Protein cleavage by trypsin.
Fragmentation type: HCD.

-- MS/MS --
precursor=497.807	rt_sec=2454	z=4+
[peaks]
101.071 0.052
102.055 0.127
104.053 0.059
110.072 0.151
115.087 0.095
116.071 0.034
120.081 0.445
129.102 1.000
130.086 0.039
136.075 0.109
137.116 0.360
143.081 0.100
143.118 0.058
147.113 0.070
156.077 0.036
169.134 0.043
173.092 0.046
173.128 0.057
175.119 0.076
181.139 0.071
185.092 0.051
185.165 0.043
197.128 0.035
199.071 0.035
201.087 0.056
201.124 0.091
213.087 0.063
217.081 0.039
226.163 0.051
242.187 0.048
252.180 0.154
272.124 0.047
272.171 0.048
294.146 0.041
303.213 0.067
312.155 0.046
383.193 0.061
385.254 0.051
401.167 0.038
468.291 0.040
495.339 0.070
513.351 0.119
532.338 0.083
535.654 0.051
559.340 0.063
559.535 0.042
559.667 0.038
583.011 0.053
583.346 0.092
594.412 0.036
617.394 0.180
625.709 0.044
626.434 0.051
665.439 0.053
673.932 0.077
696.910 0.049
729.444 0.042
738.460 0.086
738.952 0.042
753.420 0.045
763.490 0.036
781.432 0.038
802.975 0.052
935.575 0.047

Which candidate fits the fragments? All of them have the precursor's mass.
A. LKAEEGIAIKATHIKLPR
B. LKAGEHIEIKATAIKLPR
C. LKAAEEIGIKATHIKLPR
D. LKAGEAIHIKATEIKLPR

C

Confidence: near certain, 99%
Fragment assignments: 102.055: E immonium, 110.072: H immonium, 175.119: y1, 242.187: b2, 272.124: int(AAE), 272.171: y2, 385.254: y3, 401.167: int(AAEE), 468.291: y8++, 495.339: y4-H2O, 513.351: y4, 532.338: y9++, 535.654: y14+++, 559.340: y15+++, 583.011: y16+++, 583.346: y16+++ iso1, 617.394: y11++, 625.709: y17+++, 626.434: y5, 673.932: y12++, 729.444: y13-H2O++, 738.460: y13++, 763.490: y6, 802.975: y14++, 935.575: y8